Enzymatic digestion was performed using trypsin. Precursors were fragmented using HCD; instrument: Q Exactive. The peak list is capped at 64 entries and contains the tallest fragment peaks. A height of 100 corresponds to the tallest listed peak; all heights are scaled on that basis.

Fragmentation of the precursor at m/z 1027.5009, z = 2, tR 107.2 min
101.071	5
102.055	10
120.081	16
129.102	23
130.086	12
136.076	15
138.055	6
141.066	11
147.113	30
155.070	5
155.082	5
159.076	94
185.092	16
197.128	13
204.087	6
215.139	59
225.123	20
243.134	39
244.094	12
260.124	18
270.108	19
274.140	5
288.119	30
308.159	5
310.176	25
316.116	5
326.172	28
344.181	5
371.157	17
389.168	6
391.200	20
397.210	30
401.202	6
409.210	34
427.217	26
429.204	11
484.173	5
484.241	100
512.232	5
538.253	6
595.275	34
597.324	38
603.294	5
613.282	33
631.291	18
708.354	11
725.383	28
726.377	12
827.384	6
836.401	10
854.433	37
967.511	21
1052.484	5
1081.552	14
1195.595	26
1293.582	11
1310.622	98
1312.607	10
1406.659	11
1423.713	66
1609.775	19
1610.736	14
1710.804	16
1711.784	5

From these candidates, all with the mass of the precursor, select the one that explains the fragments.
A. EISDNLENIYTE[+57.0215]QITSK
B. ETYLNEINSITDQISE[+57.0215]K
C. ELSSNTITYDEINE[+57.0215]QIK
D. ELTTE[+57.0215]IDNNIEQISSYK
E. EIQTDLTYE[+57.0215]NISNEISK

D, ELTTE[+57.0215]IDNNIEQISSYK. Matched b and y ions by option: 3 for A, 1 for B, 2 for C, 17 for D and 2 for E.

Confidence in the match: 90%
Matched peaks:
immonium Q: 101.071
a1: 102.055
y1-H2O: 129.102
y1-NH3: 130.086
immonium Y: 136.076
y1: 147.113
a2: 215.139
b2-H2O: 225.123
b2: 243.134
TE[+57.0215]-CO internal: 260.124
TE[+57.0215]-H2O internal: 270.108
TE[+57.0215] internal: 288.119
y2: 310.176
b3-H2O: 326.172
b3: 344.181
TTE[+57.0215]-H2O internal: 371.157
TTE[+57.0215] internal: 389.168
y3: 397.210
TE[+57.0215]I internal: 401.202
b4-H2O: 427.217
y4: 484.241
y5: 597.324
b5-H2O: 613.282
b5: 631.291
y6-NH3: 708.354
y6: 725.383
y7: 854.433
y8: 967.511
y9: 1081.552
y10: 1195.595
y11: 1310.622
y12: 1423.713
y13: 1609.775
y14: 1710.804